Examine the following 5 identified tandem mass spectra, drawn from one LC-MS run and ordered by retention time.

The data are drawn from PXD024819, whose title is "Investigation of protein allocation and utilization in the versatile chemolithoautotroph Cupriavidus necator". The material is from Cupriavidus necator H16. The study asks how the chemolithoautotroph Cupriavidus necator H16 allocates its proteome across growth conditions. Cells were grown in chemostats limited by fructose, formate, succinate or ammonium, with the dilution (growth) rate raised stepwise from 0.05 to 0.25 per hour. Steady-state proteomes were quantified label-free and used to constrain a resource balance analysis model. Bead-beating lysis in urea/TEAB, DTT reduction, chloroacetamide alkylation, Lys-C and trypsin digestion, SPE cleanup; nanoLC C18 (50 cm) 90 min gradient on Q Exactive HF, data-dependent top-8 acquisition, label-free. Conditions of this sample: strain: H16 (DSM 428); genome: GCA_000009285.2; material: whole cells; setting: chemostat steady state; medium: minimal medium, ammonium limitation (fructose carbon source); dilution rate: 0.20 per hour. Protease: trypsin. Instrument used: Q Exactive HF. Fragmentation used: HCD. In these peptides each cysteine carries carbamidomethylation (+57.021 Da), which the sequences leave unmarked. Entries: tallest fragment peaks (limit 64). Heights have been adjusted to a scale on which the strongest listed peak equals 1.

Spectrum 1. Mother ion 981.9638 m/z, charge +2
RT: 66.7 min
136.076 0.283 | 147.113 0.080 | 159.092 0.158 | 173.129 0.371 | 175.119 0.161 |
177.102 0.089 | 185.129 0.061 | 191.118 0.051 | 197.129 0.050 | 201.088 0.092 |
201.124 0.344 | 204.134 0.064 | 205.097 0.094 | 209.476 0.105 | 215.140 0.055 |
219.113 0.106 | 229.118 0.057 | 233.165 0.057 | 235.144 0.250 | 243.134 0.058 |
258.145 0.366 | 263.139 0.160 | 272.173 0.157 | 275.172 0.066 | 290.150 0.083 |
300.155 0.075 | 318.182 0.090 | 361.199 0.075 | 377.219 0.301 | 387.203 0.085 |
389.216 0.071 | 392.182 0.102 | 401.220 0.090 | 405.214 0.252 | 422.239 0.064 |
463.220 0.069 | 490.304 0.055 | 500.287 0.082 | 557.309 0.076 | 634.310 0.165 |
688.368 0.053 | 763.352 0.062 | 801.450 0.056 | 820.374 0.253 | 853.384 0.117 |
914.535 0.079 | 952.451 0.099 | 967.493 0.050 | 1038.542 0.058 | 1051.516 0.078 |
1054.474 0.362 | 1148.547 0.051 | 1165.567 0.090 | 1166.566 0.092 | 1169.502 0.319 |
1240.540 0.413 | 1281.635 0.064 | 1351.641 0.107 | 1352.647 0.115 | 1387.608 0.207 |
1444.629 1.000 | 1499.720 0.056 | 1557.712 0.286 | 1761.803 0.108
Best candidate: TVGFIGFADAYGESWWR with an M+1 precursor (firm)
Peak annotations:
136.076 0.283 <immonium Y> | 147.113 0.080 <?> | 159.092 0.158 <immonium W> | 173.129 0.371 <a2+> | 175.119 0.161 <y1+> |
177.102 0.089 <internal GF-CO> | 185.129 0.061 <?> | 191.118 0.051 <internal FA-CO> | 197.129 0.050 <?> | 201.088 0.092 <?> |
201.124 0.344 <b2+> | 204.134 0.064 <?> | 205.097 0.094 <internal GF> | 209.476 0.105 <?> | 215.140 0.055 <?> |
219.113 0.106 <internal FA> | 229.118 0.057 <?> | 233.165 0.057 <?> | 235.144 0.250 <?> | 243.134 0.058 <?> |
258.145 0.366 <b3+> | 263.139 0.160 <?> | 272.173 0.157 <?> | 275.172 0.066 <?> | 290.150 0.083 <?> |
300.155 0.075 <?> | 318.182 0.090 <internal GFI> | 361.199 0.075 <y2+> | 377.219 0.301 <a4+> | 387.203 0.085 <b4-H2O+> |
389.216 0.071 <internal IGFA> | 392.182 0.102 <?> | 401.220 0.090 <?> | 405.214 0.252 <b4+> | 422.239 0.064 <?> |
463.220 0.069 <?> | 490.304 0.055 <?> | 500.287 0.082 <b5-H2O+> | 557.309 0.076 <b6-H2O+> | 634.310 0.165 <y4+> |
688.368 0.053 <?> | 763.352 0.062 <y5+> | 801.450 0.056 <?> | 820.374 0.253 <y6+> | 853.384 0.117 <?> |
914.535 0.079 <?> | 952.451 0.099 <?> | 967.493 0.050 <?> | 1038.542 0.058 <?> | 1051.516 0.078 <?> |
1054.474 0.362 <y8+> | 1148.547 0.051 <?> | 1165.567 0.090 <?> | 1166.566 0.092 <?> | 1169.502 0.319 <y9+> |
1240.540 0.413 <y10+> | 1281.635 0.064 <?> | 1351.641 0.107 <?> | 1352.647 0.115 <?> | 1387.608 0.207 <y11+> |
1444.629 1.000 <y12+> | 1499.720 0.056 <?> | 1557.712 0.286 <y13+> | 1761.803 0.108 <y15+>

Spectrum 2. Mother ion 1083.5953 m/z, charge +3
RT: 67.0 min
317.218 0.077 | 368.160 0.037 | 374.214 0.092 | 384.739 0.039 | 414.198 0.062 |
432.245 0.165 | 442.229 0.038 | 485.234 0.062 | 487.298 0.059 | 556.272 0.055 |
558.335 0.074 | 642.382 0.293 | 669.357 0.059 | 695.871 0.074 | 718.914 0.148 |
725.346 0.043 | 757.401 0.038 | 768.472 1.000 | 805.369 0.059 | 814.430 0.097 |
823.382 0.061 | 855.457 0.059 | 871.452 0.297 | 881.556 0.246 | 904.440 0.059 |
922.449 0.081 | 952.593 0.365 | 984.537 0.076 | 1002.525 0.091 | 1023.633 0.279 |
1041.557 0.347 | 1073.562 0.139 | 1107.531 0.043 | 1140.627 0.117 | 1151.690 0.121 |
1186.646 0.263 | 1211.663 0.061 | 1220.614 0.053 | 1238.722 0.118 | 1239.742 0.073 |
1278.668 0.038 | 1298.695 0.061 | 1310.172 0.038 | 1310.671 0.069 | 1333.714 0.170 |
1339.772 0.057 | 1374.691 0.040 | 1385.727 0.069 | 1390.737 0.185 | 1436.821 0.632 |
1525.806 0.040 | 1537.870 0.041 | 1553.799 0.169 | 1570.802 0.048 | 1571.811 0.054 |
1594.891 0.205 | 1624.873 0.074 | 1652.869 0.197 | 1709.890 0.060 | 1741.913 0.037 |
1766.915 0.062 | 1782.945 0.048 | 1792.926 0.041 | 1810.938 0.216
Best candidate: LIEEDRVFALFGYVGTPTSQAALPLAIQAR with an M+2 precursor (firm)
Peak annotations:
317.218 0.077 <?> | 368.160 0.037 <internal FGY> | 374.214 0.092 <y3+> | 384.739 0.039 <y7++> | 414.198 0.062 <internal PTSQ> |
432.245 0.165 <?> | 442.229 0.038 <?> | 485.234 0.062 <internal PTSQA> | 487.298 0.059 <y4+> | 556.272 0.055 <internal PTSQAA> |
558.335 0.074 <y5+> | 642.382 0.293 <?> | 669.357 0.059 <?> | 695.871 0.074 <b12++> | 718.914 0.148 <y14++> |
725.346 0.043 <?> | 757.401 0.038 <?> | 768.472 1.000 <y7+> | 805.369 0.059 <?> | 814.430 0.097 <?> |
823.382 0.061 <?> | 855.457 0.059 <b7+> | 871.452 0.297 <?> | 881.556 0.246 <y8+> | 904.440 0.059 <?> |
922.449 0.081 <?> | 952.593 0.365 <y9+> | 984.537 0.076 <?> | 1002.525 0.091 <b8+> | 1023.633 0.279 <y10+> |
1041.557 0.347 <?> | 1073.562 0.139 <b9+> | 1107.531 0.043 <?> | 1140.627 0.117 <?> | 1151.690 0.121 <y11+> |
1186.646 0.263 <b10+> | 1211.663 0.061 <?> | 1220.614 0.053 <?> | 1238.722 0.118 <y12+> | 1239.742 0.073 <?> |
1278.668 0.038 <?> | 1298.695 0.061 <?> | 1310.172 0.038 <?> | 1310.671 0.069 <?> | 1333.714 0.170 <b11+> |
1339.772 0.057 <y13+> | 1374.691 0.040 <?> | 1385.727 0.069 <?> | 1390.737 0.185 <b12+> | 1436.821 0.632 <y14+> |
1525.806 0.040 <a13+> | 1537.870 0.041 <y15+> | 1553.799 0.169 <b13+> | 1570.802 0.048 <?> | 1571.811 0.054 <?> |
1594.891 0.205 <y16+> | 1624.873 0.074 <a14+> | 1652.869 0.197 <b14+> | 1709.890 0.060 <b15+> | 1741.913 0.037 <?> |
1766.915 0.062 <?> | 1782.945 0.048 <a16+> | 1792.926 0.041 <b16-H2O+> | 1810.938 0.216 <b16+>

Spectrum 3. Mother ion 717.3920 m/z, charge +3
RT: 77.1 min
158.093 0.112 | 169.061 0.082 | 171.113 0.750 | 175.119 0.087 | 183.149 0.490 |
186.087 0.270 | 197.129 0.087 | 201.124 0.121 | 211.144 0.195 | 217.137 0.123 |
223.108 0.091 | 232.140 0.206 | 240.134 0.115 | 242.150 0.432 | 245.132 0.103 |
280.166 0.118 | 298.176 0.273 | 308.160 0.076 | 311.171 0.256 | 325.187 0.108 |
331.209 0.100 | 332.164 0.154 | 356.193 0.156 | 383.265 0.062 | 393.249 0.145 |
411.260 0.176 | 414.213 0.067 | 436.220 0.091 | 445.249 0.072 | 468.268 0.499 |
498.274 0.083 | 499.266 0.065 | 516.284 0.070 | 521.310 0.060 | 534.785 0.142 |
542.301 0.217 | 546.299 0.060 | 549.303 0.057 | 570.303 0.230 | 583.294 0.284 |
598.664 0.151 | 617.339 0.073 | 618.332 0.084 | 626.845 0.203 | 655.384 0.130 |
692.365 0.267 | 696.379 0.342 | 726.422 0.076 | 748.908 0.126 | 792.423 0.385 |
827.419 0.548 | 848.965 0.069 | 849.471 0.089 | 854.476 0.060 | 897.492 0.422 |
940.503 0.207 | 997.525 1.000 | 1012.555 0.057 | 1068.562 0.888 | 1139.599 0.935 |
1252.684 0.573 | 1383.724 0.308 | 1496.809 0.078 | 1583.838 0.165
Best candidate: GIANPISLMLAAGLMLDHVGR with an M+1 precursor (firm)
Peak annotations:
158.093 0.112 <y1-NH3+> | 169.061 0.082 <?> | 171.113 0.750 <b2+> | 175.119 0.087 <y1+> | 183.149 0.490 <internal PI-CO> |
186.087 0.270 <internal AN> | 197.129 0.087 <?> | 201.124 0.121 <internal IS> | 211.144 0.195 <internal PI> | 217.137 0.123 <internal LM-CO> |
223.108 0.091 <?> | 232.140 0.206 <y2+> | 240.134 0.115 <?> | 242.150 0.432 <b3+> | 245.132 0.103 <internal LM> |
280.166 0.118 <internal PIS-H2O> | 298.176 0.273 <internal PIS> | 308.160 0.076 <?> | 311.171 0.256 <?> | 325.187 0.108 <internal NPI> |
331.209 0.100 <y3+> | 332.164 0.154 <internal SLM> | 356.193 0.156 <b4+> | 383.265 0.062 <?> | 393.249 0.145 <?> |
411.260 0.176 <internal PISL> | 414.213 0.067 <y7++> | 436.220 0.091 <b5-NH3+> | 445.249 0.072 <internal ISLM> | 468.268 0.499 <y4+> |
498.274 0.083 <?> | 499.266 0.065 <y9++> | 516.284 0.070 <?> | 521.310 0.060 <?> | 534.785 0.142 <y10++> |
542.301 0.217 <internal PISLM> | 546.299 0.060 <?> | 549.303 0.057 <b6-NH3+> | 570.303 0.230 <y11++> | 583.294 0.284 <y5+> |
598.664 0.151 <?> | 617.339 0.073 <?> | 618.332 0.084 <y12-NH3++> | 626.845 0.203 <y12++> | 655.384 0.130 <internal PISLML> |
692.365 0.267 <y13++> | 696.379 0.342 <y6+> | 726.422 0.076 <?> | 748.908 0.126 <y14++> | 792.423 0.385 <y15++> |
827.419 0.548 <y7+> | 848.965 0.069 <y16++> | 849.471 0.089 <y16++ isotope> | 854.476 0.060 <?> | 897.492 0.422 <b9+> |
940.503 0.207 <y8+> | 997.525 1.000 <y9+> | 1012.555 0.057 <?> | 1068.562 0.888 <y10+> | 1139.599 0.935 <y11+> |
1252.684 0.573 <y12+> | 1383.724 0.308 <y13+> | 1496.809 0.078 <y14+> | 1583.838 0.165 <y15+>

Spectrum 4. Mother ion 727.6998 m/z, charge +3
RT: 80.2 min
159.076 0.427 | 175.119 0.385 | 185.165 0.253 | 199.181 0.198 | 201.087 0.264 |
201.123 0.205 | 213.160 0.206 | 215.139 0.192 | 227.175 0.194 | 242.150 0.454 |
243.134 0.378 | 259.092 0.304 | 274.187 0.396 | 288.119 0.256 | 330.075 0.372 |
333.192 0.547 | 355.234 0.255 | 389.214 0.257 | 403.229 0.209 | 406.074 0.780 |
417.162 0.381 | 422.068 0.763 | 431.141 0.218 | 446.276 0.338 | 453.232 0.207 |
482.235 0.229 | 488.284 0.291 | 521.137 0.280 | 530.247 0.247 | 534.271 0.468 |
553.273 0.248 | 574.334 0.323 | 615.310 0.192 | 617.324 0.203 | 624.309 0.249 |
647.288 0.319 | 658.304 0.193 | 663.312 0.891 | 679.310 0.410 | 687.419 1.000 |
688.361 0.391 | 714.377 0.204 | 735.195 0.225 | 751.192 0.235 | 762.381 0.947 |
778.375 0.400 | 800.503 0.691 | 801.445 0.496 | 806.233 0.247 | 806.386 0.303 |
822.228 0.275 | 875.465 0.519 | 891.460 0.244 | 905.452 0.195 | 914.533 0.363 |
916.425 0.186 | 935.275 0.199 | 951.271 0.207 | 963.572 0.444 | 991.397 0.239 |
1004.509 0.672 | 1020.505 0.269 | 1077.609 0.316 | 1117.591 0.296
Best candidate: SAEELQW(diox)DLNYLLQLWK (good)
Peak annotations:
159.076 0.427 <b2+> | 175.119 0.385 <?> | 185.165 0.253 <?> | 199.181 0.198 <?> | 201.087 0.264 <?> |
201.123 0.205 <?> | 213.160 0.206 <?> | 215.139 0.192 <?> | 227.175 0.194 <?> | 242.150 0.454 <?> |
243.134 0.378 <?> | 259.092 0.304 <?> | 274.187 0.396 <?> | 288.119 0.256 <b3+> | 330.075 0.372 <?> |
333.192 0.547 <y2+> | 355.234 0.255 <internal LLQ> | 389.214 0.257 <?> | 403.229 0.209 <?> | 406.074 0.780 <?> |
417.162 0.381 <b4+> | 422.068 0.763 <?> | 431.141 0.218 <?> | 446.276 0.338 <y3+> | 453.232 0.207 <?> |
482.235 0.229 <?> | 488.284 0.291 <?> | 521.137 0.280 <?> | 530.247 0.247 <b5+> | 534.271 0.468 <?> |
553.273 0.248 <?> | 574.334 0.323 <y4+> | 615.310 0.192 <?> | 617.324 0.203 <?> | 624.309 0.249 <?> |
647.288 0.319 <?> | 658.304 0.193 <b6+> | 663.312 0.891 <?> | 679.310 0.410 <?> | 687.419 1.000 <y5+> |
688.361 0.391 <?> | 714.377 0.204 <?> | 735.195 0.225 <?> | 751.192 0.235 <?> | 762.381 0.947 <?> |
778.375 0.400 <?> | 800.503 0.691 <y6+> | 801.445 0.496 <?> | 806.233 0.247 <?> | 806.386 0.303 <?> |
822.228 0.275 <?> | 875.465 0.519 <?> | 891.460 0.244 <?> | 905.452 0.195 <?> | 914.533 0.363 <?> |
916.425 0.186 <?> | 935.275 0.199 <?> | 951.271 0.207 <?> | 963.572 0.444 <y7+> | 991.397 0.239 <b8+> |
1004.509 0.672 <?> | 1020.505 0.269 <?> | 1077.609 0.316 <y8+> | 1117.591 0.296 <?>

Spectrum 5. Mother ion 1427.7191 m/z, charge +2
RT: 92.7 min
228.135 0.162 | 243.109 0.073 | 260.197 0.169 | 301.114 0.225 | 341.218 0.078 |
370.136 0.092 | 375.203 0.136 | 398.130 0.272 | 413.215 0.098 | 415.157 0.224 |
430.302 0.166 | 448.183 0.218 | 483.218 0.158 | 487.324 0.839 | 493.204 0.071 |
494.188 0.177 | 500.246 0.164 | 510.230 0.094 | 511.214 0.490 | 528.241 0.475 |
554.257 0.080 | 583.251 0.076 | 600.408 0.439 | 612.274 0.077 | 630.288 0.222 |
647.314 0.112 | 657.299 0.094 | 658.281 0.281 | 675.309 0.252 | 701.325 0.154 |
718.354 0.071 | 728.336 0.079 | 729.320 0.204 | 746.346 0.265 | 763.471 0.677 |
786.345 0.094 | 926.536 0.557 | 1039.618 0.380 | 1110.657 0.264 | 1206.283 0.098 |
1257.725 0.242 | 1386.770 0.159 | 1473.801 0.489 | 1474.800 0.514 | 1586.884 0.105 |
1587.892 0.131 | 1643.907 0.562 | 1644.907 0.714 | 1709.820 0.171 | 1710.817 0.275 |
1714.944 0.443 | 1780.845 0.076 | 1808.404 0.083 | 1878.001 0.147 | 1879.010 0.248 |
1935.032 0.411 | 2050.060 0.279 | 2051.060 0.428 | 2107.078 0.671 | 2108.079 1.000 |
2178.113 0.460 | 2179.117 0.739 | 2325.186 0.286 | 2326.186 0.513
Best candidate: DGQNLFAGN(deam)GYAGLSEFALYYIGGIIK with an M+2 precursor (good)
Peak annotations:
228.135 0.162 <internal NL> | 243.109 0.073 <internal QN> | 260.197 0.169 <y2+> | 301.114 0.225 <b3+> | 341.218 0.078 <internal IGGI> |
370.136 0.092 <?> | 375.203 0.136 <internal NLF> | 398.130 0.272 <b4-NH3+> | 413.215 0.098 <internal GQNL> | 415.157 0.224 <b4+> |
430.302 0.166 <y4+> | 448.183 0.218 <?> | 483.218 0.158 <?> | 487.324 0.839 <y5+> | 493.204 0.071 <?> |
494.188 0.177 <?> | 500.246 0.164 <a5+> | 510.230 0.094 <b5-H2O+> | 511.214 0.490 <b5-NH3+> | 528.241 0.475 <b5+> |
554.257 0.080 <?> | 583.251 0.076 <?> | 600.408 0.439 <y6+> | 612.274 0.077 <?> | 630.288 0.222 <?> |
647.314 0.112 <a6+> | 657.299 0.094 <b6-H2O+> | 658.281 0.281 <b6-NH3+> | 675.309 0.252 <b6+> | 701.325 0.154 <?> |
718.354 0.071 <a7+> | 728.336 0.079 <b7-H2O+> | 729.320 0.204 <b7-NH3+> | 746.346 0.265 <b7+> | 763.471 0.677 <y7+> |
786.345 0.094 <b8-NH3+> | 926.536 0.557 <y8+> | 1039.618 0.380 <y9+> | 1110.657 0.264 <y10+> | 1206.283 0.098 <?> |
1257.725 0.242 <y11+> | 1386.770 0.159 <y12+> | 1473.801 0.489 <y13+> | 1474.800 0.514 <y13+ isotope> | 1586.884 0.105 <y14+> |
1587.892 0.131 <y14+ isotope> | 1643.907 0.562 <y15+> | 1644.907 0.714 <y15+ isotope> | 1709.820 0.171 <?> | 1710.817 0.275 <?> |
1714.944 0.443 <y16+> | 1780.845 0.076 <?> | 1808.404 0.083 <?> | 1878.001 0.147 <y17+> | 1879.010 0.248 <y17+ isotope> |
1935.032 0.411 <y18+> | 2050.060 0.279 <y19+> | 2051.060 0.428 <y19+ isotope> | 2107.078 0.671 <y20+> | 2108.079 1.000 <y20+ isotope> |
2178.113 0.460 <y21+> | 2179.117 0.739 <y21+ isotope> | 2325.186 0.286 <y22+> | 2326.186 0.513 <y22+ isotope>